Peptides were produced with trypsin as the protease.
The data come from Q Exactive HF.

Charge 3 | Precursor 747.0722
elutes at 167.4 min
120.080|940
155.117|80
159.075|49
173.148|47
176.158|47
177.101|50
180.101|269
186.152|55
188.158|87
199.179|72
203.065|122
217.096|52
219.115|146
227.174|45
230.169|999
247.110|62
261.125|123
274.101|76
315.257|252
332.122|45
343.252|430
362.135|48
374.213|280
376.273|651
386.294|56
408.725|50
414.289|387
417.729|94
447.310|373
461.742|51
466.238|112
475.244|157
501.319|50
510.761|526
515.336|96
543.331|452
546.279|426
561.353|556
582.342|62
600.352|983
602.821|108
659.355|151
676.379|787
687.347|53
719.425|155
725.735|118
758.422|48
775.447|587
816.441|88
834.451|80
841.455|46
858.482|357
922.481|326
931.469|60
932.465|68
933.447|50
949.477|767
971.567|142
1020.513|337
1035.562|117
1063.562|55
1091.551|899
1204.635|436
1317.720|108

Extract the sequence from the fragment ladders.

The precursor m/z of 747.0722 at charge 3+ translates to a neutral mass of 2238.195 Da.

y series from the C-terminal end, starting value H2O + H+ (19.018):
y1 376.273: +357.255 = K(+229.16)
y2 447.310: +71.037 = A
y3 561.353: +114.043 = N
y4 676.379: +115.026 = D
y5 775.447: +99.068 = V
y6 922.481: +147.034 = M(+15.99)
y7 1035.562: +113.081 = L/I
Last y ion to whole peptide (MH+): 1203.64 = a gap, left open

b ladder, starting at 1.007 for a proton, read from the N-terminus:
b1 343.252: +342.245 = L/I with the terminal +229.16
b2 414.289: +71.037 = A
b3 543.331: +129.042 = E
b4 600.352: +57.021 = G
b6 834.451: +234.099 = possibly A + Y, or F + S, or H + P (order not shown)
b7 949.477: +115.026 = D
b8 1020.513: +71.036 = A
b9 1091.551: +71.038 = A
b10 1204.635: +113.084 = L/I
b11 1317.720: +113.085 = L/I

From these steps alone: (+229.16)-LAEG[234.099]DAALLM(+15.99)VDNAK(+229.16). Mass does not tell L from I, so L stands for either.

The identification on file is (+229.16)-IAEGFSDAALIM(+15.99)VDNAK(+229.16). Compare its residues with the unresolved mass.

Gap 234.099 -> FS (234.100)
Peptide mass: 2238.197 Da (calculated).

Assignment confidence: 0.99
Fragment ions:
| m/z | ion |
|---|---|
| 120.080 | imm F |
| 199.179 | int. LI-CO |
| 203.065 | int. SD |
| 219.115 | int. M(+15.99)V-CO |
| 227.174 | int. LI |
| 230.169 | tag ion |
| 247.110 | int. M(+15.99)V |
| 261.125 | int. IM(+15.99) |
| 274.101 | int. SDA |
| 315.257 | a1 |
| 343.252 | b1 |
| 362.135 | int. M(+15.99)VD |
| 376.273 | y1 |
| 386.294 | a2 |
| 414.289 | b2 |
| 447.310 | y2 |
| 461.742 | y6^2+ |
| 515.336 | a3 |
| 543.331 | b3 |
| 561.353 | y3 |
| 582.342 | b4-H2O |
| 600.352 | b4 |
| 659.355 | y4-NH3 |
| 676.379 | y4 |
| 725.735 | precursor-CH4SO^3+ |
| 758.422 | y5-NH3 |
| 775.447 | y5 |
| 816.441 | b6-H2O |
| 834.451 | b6 |
| 858.482 | y6-CH4SO |
| 922.481 | y6 |
| 931.469 | b7-H2O |
| 932.465 | b7-H2O iso1 |
| 949.477 | b7 |
| 971.567 | y7-CH4SO |
| 1020.513 | b8 |
| 1035.562 | y7 |
| 1063.562 | a9 |
| 1091.551 | b9 |
| 1204.635 | b10 |
| 1317.720 | b11 |